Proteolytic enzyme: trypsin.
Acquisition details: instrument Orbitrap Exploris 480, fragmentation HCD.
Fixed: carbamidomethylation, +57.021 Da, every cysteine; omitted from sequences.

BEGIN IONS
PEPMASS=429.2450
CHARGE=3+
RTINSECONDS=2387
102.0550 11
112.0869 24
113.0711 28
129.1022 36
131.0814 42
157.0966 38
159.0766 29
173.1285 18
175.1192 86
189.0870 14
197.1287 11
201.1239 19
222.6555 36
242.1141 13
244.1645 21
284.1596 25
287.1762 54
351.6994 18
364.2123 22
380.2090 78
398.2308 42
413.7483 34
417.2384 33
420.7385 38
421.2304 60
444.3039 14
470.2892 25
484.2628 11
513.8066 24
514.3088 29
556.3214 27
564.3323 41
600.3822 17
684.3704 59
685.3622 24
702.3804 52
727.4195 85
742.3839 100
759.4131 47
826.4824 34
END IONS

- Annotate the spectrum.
  244.1645 [y2 +PK]; 727.4195 [y7]; 364.2123 [y7^2+]; 826.4824 [y8 +V]; 413.7483 [y8^2+]; 470.2892 [y9^2+ +L]; 513.8066 [y10^2+ +S]; 564.3323 [y11^2+ +T]; 159.0766 [b2 +GT]; 129.1022 [y1-H2O]; 242.1141 [b3-H2O]; 131.0814 [a2]; 112.0869 [immonium R-NH3]; 514.3088 [y10^2+ 13C]

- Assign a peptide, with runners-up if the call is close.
  GTTSLVGGNRVPK, confident, 99%

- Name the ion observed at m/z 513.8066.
  What appears at m/z 513.8066 is y10^2+, namely the last 10 residues (SLVGGNRVPK), charge 2+.

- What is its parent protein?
  Corrinoid adenosyltransferase (DWX27_17050, A0A3E4IQC7, Bacteroides intestinalis), residues 11 to 23.

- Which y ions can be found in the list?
  y2, y7, y8, y9, y10 and y11.